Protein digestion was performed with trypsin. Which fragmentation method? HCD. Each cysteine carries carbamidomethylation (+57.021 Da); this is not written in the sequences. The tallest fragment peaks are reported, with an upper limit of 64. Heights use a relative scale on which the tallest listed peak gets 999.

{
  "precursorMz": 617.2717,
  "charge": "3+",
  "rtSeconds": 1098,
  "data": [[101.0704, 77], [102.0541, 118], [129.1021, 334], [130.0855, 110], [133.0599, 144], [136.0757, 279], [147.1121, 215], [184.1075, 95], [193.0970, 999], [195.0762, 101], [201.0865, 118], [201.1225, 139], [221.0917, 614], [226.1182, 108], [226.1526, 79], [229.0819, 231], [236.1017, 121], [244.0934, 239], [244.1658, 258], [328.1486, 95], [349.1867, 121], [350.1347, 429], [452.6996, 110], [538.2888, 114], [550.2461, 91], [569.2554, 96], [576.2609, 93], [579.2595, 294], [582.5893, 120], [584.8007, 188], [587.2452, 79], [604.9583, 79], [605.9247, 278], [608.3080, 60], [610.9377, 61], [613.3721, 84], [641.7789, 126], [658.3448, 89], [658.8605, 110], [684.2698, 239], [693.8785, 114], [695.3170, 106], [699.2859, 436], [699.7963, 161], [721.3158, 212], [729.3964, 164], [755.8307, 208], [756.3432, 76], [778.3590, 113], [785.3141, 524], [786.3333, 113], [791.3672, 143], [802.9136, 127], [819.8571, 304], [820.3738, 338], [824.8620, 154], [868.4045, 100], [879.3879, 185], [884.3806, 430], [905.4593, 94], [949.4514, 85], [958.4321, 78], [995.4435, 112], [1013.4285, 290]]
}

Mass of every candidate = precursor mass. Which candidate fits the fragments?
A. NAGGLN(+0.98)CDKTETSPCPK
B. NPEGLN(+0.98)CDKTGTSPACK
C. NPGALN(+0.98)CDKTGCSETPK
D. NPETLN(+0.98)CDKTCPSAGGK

C = NPGALN(+0.98)CDKTGCSETPK.

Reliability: 99%
Assigned peaks:
102.0541,imm(E)
129.1021,y1-H2O
130.0855,y1-NH3
147.1121,y1
184.1075,a2
195.0762,b2-NH3
226.1526,y2-H2O
244.1658,y2
579.2595,y16+++
641.7789,y11++
699.2859,y12++
721.3158,y6
755.8307,y13++
819.8571,y15++
879.3879,y8